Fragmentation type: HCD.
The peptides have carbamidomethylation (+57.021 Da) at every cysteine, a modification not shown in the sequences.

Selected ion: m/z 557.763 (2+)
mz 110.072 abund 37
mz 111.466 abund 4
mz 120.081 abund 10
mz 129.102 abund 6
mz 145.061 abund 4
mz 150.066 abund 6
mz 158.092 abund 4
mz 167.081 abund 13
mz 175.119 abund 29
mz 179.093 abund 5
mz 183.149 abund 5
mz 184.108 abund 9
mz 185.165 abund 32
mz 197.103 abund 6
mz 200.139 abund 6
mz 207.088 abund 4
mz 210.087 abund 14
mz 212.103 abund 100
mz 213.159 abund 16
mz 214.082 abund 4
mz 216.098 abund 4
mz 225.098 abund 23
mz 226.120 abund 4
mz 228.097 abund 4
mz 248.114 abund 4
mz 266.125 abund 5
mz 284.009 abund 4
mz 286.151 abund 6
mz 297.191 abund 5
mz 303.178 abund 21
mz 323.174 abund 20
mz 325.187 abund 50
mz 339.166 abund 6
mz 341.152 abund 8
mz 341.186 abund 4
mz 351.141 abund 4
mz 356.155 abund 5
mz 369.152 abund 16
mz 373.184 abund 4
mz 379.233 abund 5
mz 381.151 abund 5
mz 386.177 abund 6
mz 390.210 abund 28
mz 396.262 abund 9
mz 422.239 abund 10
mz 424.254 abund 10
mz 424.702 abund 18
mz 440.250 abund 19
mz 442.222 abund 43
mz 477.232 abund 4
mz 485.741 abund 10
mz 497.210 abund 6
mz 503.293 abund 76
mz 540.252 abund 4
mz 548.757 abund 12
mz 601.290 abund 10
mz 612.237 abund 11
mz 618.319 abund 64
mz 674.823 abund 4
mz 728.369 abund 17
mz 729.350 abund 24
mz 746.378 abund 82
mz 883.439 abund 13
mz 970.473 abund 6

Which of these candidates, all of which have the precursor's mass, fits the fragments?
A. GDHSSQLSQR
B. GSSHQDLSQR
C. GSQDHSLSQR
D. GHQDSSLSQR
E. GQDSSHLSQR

Which one? B, GSSHQDLSQR.

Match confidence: 99%
Matched peaks: 175.119 y1+; 303.178 y2+; 390.210 y3+; 503.293 y4+; 618.319 y5+; 746.378 y6+; 883.439 y7+; 442.222 y7++; 970.473 y8+; 485.741 y8++; 145.061 b2+; 369.152 b4+; 497.210 b5+; 612.237 b6+; 158.092 y1-NH3+; 286.151 y2-NH3+; 373.184 y3-NH3+; 601.290 y5-NH3+; 728.369 y6-H2O+; 729.350 y6-NH3+; 214.082 b3-H2O+; 351.141 b4-H2O+; 548.757 prec-H2O++; 197.103 int(SH-CO); 207.088 int(SH-H2O); 216.098 int(SQ); 225.098 int(SH); 266.125 int(HQ); 381.151 int(HQD); 110.072 immonium H